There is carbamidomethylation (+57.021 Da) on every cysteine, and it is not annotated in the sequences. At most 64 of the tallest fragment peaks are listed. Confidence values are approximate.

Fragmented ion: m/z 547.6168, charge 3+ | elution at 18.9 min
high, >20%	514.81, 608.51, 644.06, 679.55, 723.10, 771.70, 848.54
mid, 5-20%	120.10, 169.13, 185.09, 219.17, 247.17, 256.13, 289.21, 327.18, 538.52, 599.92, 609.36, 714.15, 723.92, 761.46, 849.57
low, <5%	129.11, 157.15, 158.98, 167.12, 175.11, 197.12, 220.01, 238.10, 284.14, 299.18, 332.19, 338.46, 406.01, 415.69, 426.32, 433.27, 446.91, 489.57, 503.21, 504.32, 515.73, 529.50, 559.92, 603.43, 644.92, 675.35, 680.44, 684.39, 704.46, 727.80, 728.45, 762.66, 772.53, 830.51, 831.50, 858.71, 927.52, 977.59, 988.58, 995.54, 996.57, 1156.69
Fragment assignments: y1 +R at 175.11, y2 +N at 289.21, y5 +RTE at 675.35, y9++ at 559.92, y10++ +P at 608.51, y11++ +A at 644.06, y12++ +A at 679.55, y13++ +S at 723.10, y14++ +P at 771.70, y14+++ at 514.81, b2 +VP at 197.12, b3 +S at 284.14, b5 +AA at 426.32, y1-H2O at 157.15, y13-H2O++ at 714.15, a2 at 169.13, a3 at 256.13
Plausible peptides: {"VPSAAPLSQDRTENR": "99%"}
Chemical formula: C67H113N23O25
Calculated mass: 1639.8278 Da
Precursor mass error: +0.5 ppm
Backbone bonds with an ion: 9 of 14
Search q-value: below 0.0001
From protein: Protein kinase (TGME49_231070, S8F667)
Residues: 1155-1169
Residues whose order the peaks leave open: L7-D10, R11-E13

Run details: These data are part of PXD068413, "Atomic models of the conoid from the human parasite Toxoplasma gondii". Species sampled: Toxoplasma gondii. Protease for the digest: trypsin. Instrument: Orbitrap Eclipse. Fragment m/z values are accurate only to about 0.5.